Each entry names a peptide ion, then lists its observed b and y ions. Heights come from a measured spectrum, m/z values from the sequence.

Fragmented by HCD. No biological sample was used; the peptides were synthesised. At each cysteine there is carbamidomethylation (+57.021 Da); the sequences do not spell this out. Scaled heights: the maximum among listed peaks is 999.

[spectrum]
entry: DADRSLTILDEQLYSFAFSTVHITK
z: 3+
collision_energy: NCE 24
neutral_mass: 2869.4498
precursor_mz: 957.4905
m/z 498.303 I 500 (y4)
m/z 679.333 I 749 (b12++)
m/z 735.875 I 749 (b13++)
m/z 785.452 I 500 (y7)
m/z 872.447 I 500 (b8)
m/z 932.520 I 749 (y8)
m/z 943.470 I 250 (y16++)
m/z 969.976 I 250 (b17++)
m/z 985.531 I 500 (b9)
m/z 1003.557 I 749 (y9)
m/z 1100.558 I 250 (b10)
m/z 1150.625 I 500 (y10)
m/z 1237.658 I 999 (y11)
m/z 1357.659 I 250 (b12)
m/z 1400.721 I 500 (y12)

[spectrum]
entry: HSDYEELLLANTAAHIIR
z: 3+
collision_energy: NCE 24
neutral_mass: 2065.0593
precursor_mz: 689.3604
m/z 175.119 I 250 (y1)
m/z 225.098 I 220 (b2)
m/z 269.677 I 110 (y4++)
m/z 288.203 I 150 (y2)
m/z 340.125 I 50 (b3)
m/z 340.714 I 70 (y6++)
m/z 381.140 I 40 (b6++)
m/z 391.238 I 100 (y7++)
m/z 401.287 I 140 (y3)
m/z 437.682 I 390 (b7++)
m/z 448.259 I 200 (y8++)
m/z 483.778 I 270 (y9++)
m/z 494.225 I 699 (b8++)
m/z 503.188 I 40 (b4)
m/z 538.346 I 320 (y4)
m/z 540.320 I 250 (y10++)
m/z 550.767 I 529 (b9++)
m/z 586.285 I 170 (b10++)
m/z 596.862 I 110 (y11++)
m/z 609.383 I 380 (y5)
m/z 653.404 I 50 (y12++)
m/z 680.420 I 649 (y6)
m/z 693.830 I 460 (b12++)
m/z 761.274 I 380 (b6)
m/z 781.468 I 350 (y7)
m/z 833.397 I 100 (b15++)
m/z 874.358 I 839 (b7)
m/z 889.939 I 90 (b16++)
m/z 895.511 I 919 (y8)
m/z 921.491 I 310 (y16++)
m/z 946.481 I 130 (b17++)
m/z 965.007 I 460 (y17++)
m/z 966.548 I 709 (y9)
m/z 987.442 I 999 (b8)
m/z 1079.632 I 330 (y10)
m/z 1100.526 I 220 (b9)
m/z 1171.563 I 120 (b10)

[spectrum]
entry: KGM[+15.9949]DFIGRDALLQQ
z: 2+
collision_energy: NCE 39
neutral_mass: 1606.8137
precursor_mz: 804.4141
m/z 147.076 I 999 (y1)
m/z 186.124 I 232 (b2)
m/z 275.135 I 303 (y2)
m/z 333.159 I 196 (b3)
m/z 388.219 I 89 (y3)
m/z 448.186 I 214 (b4)
m/z 450.749 I 36 (y8++)
m/z 461.234 I 18 (b8++)
m/z 518.748 I 321 (b9++)
m/z 554.266 I 357 (b10++)
m/z 595.254 I 71 (b5)
m/z 610.808 I 285 (b11++)
m/z 667.350 I 89 (b12++)
m/z 708.339 I 89 (b6)
m/z 731.380 I 54 (b13++)
m/z 843.468 I 54 (y7)
m/z 900.490 I 553 (y8)
m/z 1013.574 I 303 (y9)
m/z 1036.488 I 54 (b9)
m/z 1107.525 I 71 (b10)
m/z 1160.642 I 392 (y10)
m/z 1220.609 I 107 (b11)
m/z 1275.669 I 196 (y11)
m/z 1333.693 I 54 (b12)

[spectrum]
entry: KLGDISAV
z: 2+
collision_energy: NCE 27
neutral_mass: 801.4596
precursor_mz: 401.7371
m/z 118.086 I 919 (y1)
m/z 189.123 I 430 (y2)
m/z 242.186 I 20 (b2)
m/z 276.155 I 50 (y3)
m/z 307.679 I 40 (b6++)
m/z 414.235 I 120 (b4)
m/z 527.319 I 170 (b5)
m/z 614.351 I 400 (b6)
m/z 685.388 I 999 (b7)

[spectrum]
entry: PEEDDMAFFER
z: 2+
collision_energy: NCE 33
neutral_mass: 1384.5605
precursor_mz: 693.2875
m/z 175.119 I 300 (y1)
m/z 227.103 I 889 (b2)
m/z 304.162 I 100 (y2)
m/z 356.145 I 220 (b3)
m/z 451.230 I 210 (y3)
m/z 471.172 I 200 (b4)
m/z 586.199 I 190 (b5)
m/z 598.298 I 290 (y4)
m/z 669.336 I 440 (y5)
m/z 717.240 I 20 (b6)
m/z 788.277 I 20 (b7)
m/z 800.376 I 589 (y6)
m/z 915.403 I 430 (y7)
m/z 935.345 I 20 (b8)
m/z 1030.430 I 529 (y8)
m/z 1159.472 I 999 (y9)
m/z 1288.515 I 699 (y10)

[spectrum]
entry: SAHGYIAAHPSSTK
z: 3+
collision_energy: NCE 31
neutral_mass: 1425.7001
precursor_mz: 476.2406
m/z 147.113 I 110 (y1)
m/z 159.076 I 40 (b2)
m/z 248.160 I 50 (y2)
m/z 260.142 I 110 (y5++)
m/z 296.135 I 160 (b3)
m/z 328.672 I 130 (y6++)
m/z 335.193 I 90 (y3)
m/z 353.157 I 70 (b4)
m/z 364.190 I 30 (y7++)
m/z 399.709 I 50 (y8++)
m/z 422.225 I 130 (y4)
m/z 454.722 I 80 (b9++)
m/z 456.251 I 80 (y9++)
m/z 516.220 I 150 (b5)
m/z 519.277 I 999 (y5)
m/z 546.765 I 20 (b11++)
m/z 566.293 I 130 (y11++)
m/z 590.281 I 20 (b12++)
m/z 629.304 I 100 (b6)
m/z 634.823 I 100 (y12++)
m/z 640.805 I 10 (b13++)
m/z 656.336 I 90 (y6)
m/z 700.341 I 180 (b7)
m/z 727.373 I 100 (y7)
m/z 771.378 I 280 (b8)
m/z 798.410 I 150 (y8)
m/z 908.437 I 30 (b9)
m/z 911.495 I 40 (y9)
m/z 1074.558 I 10 (y10)
m/z 1131.579 I 20 (y11)

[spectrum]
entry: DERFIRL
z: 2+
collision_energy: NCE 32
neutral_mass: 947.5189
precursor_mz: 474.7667
m/z 132.102 I 40 (y1)
m/z 245.077 I 40 (b2)
m/z 288.203 I 70 (y2)
m/z 352.732 I 150 (y5++)
m/z 401.178 I 20 (b3)
m/z 401.287 I 50 (y3)
m/z 409.219 I 70 (b6++)
m/z 417.253 I 999 (y6++)
m/z 548.246 I 60 (b4)
m/z 548.355 I 150 (y4)
m/z 661.330 I 70 (b5)

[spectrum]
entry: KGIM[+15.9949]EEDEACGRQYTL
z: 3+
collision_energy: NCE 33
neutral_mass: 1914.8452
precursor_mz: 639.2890
m/z 132.102 I 999 (y1)
m/z 186.124 I 70 (b2)
m/z 233.150 I 639 (y2)
m/z 299.208 I 200 (b3)
m/z 352.668 I 30 (b6++)
m/z 410.181 I 70 (b7++)
m/z 446.243 I 120 (b4)
m/z 449.216 I 50 (y7++)
m/z 474.703 I 60 (b8++)
m/z 575.286 I 170 (b5)
m/z 680.373 I 50 (y5)
m/z 696.798 I 270 (b12++)
m/z 704.328 I 190 (b6)
m/z 737.394 I 509 (y6)
m/z 760.827 I 569 (b13++)
m/z 819.355 I 609 (b7)
m/z 842.359 I 380 (b14++)
m/z 892.883 I 170 (b15++)
m/z 897.425 I 500 (y7)
m/z 948.398 I 430 (b8)
m/z 968.462 I 150 (y8)
m/z 1019.435 I 180 (b9)

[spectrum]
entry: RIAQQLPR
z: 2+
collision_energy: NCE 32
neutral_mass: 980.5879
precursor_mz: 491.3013
m/z 175.119 I 387 (y1)
m/z 235.148 I 92 (b4++)
m/z 270.192 I 51 (b2)
m/z 272.172 I 265 (y2)
m/z 299.177 I 153 (b5++)
m/z 341.230 I 61 (b3)
m/z 355.719 I 10 (b6++)
m/z 385.256 I 61 (y3)
m/z 469.288 I 255 (b4)
m/z 513.314 I 82 (y4)
m/z 597.347 I 642 (b5)
m/z 641.373 I 133 (y5)
m/z 710.431 I 999 (b6)
m/z 712.410 I 622 (y6)
m/z 807.484 I 163 (b7)
m/z 825.494 I 877 (y7)

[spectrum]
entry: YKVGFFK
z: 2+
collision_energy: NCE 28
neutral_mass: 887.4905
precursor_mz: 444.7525
m/z 147.113 I 210 (y1)
m/z 292.166 I 180 (b2)
m/z 294.181 I 170 (y2)
m/z 363.221 I 120 (y6++)
m/z 391.234 I 60 (b3)
m/z 441.250 I 50 (y3)
m/z 498.271 I 290 (y4)
m/z 595.324 I 30 (b5)
m/z 597.340 I 999 (y5)
m/z 725.434 I 250 (y6)
m/z 742.392 I 30 (b6)

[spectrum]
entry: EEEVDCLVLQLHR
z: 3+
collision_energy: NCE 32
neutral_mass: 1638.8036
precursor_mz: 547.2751
m/z 175.119 I 240 (y1)
m/z 213.135 I 10 (y3++)
m/z 259.092 I 110 (b2)
m/z 277.164 I 20 (y4++)
m/z 312.178 I 200 (y2)
m/z 333.706 I 120 (y5++)
m/z 383.240 I 140 (y6++)
m/z 388.135 I 40 (b3)
m/z 425.262 I 270 (y3)
m/z 439.782 I 80 (y7++)
m/z 519.797 I 220 (y8++)
m/z 553.320 I 500 (y4)
m/z 577.311 I 280 (y9++)
m/z 602.230 I 20 (b5)
m/z 626.845 I 110 (y10++)
m/z 666.405 I 999 (y5)
m/z 691.366 I 50 (y11++)
m/z 762.261 I 30 (b6)
m/z 765.473 I 729 (y6)
m/z 875.345 I 20 (b7)
m/z 878.557 I 170 (y7)
m/z 1038.588 I 50 (y8)
m/z 1153.615 I 50 (y9)

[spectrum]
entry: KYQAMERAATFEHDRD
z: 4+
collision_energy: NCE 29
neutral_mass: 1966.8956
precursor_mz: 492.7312
m/z 134.045 I 96 (y1)
m/z 271.620 I 149 (y4++)
m/z 290.146 I 42 (y2)
m/z 292.166 I 32 (b2)
m/z 336.141 I 32 (y5++)
m/z 405.173 I 117 (y3)
m/z 406.527 I 11 (y10+++)
m/z 409.675 I 21 (y6++)
m/z 449.541 I 11 (y11+++)
m/z 454.226 I 11 (b7++)
m/z 460.199 I 21 (y7++)
m/z 489.745 I 21 (b8++)
m/z 491.261 I 21 (b4)
m/z 493.221 I 999 (y12+++)
m/z 495.717 I 11 (y8++)
m/z 516.900 I 64 (y13+++)
m/z 521.917 I 21 (b13+++)
m/z 525.263 I 21 (b9++)
m/z 531.236 I 21 (y9++)
m/z 542.232 I 191 (y4)
m/z 559.586 I 138 (y14+++)
m/z 560.260 I 53 (b14+++)
m/z 575.787 I 96 (b10++)
m/z 609.286 I 32 (y10++)
m/z 613.941 I 276 (y15+++)
m/z 649.322 I 64 (b11++)
m/z 671.274 I 64 (y5)
m/z 673.808 I 159 (y11++)
m/z 713.843 I 64 (b12++)
m/z 739.328 I 74 (y12++)
m/z 774.847 I 404 (y13++)
m/z 818.343 I 21 (y6)
m/z 838.876 I 64 (y14++)
m/z 839.886 I 32 (b14++)
m/z 919.390 I 21 (y7)